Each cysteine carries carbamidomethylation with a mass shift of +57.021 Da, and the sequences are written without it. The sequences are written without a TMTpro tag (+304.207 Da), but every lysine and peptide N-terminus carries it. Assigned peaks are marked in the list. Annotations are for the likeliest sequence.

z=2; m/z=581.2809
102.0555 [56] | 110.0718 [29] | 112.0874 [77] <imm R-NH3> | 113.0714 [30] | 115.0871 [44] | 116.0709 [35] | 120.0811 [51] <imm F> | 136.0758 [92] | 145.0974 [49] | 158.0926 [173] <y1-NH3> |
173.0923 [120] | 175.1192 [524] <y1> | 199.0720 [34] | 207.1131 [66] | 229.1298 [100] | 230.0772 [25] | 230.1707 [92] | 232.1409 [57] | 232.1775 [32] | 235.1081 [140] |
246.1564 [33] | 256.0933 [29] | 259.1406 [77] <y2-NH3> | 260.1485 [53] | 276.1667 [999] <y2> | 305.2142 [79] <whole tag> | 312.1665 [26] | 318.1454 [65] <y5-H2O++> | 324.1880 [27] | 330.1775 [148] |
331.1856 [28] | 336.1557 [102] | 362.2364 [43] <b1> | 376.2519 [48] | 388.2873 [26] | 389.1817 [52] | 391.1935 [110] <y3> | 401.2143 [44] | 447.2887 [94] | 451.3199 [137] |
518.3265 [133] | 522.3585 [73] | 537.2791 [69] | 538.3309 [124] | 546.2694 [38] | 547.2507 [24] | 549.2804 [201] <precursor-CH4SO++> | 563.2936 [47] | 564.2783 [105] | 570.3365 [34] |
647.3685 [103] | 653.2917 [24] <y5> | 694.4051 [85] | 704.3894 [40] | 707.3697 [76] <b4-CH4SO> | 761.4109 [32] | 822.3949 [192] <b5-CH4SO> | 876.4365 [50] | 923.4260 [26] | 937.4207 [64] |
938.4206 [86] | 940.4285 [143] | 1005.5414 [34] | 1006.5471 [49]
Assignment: GM(+15.99)FDDTR [almost certain]
PTMs: oxidation on M2; Chemical formula: C42[13C]7H77N11[15N]2O17S; Calculated mass: 1160.5457 Da; Precursor error: +1.4 ppm; Matched intensity: 46%; Cleavages seen: 5 of 6; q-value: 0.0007; Observed mass: 1160.547 Da

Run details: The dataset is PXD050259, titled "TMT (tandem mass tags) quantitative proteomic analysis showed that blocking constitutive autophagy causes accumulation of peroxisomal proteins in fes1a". Sample: Arabidopsis thaliana. The sample: material: seedlings; medium: MS solid medium. Proteolytic enzyme: trypsin. Note that the data were acquired on Q Exactive HF with HCD fragmentation.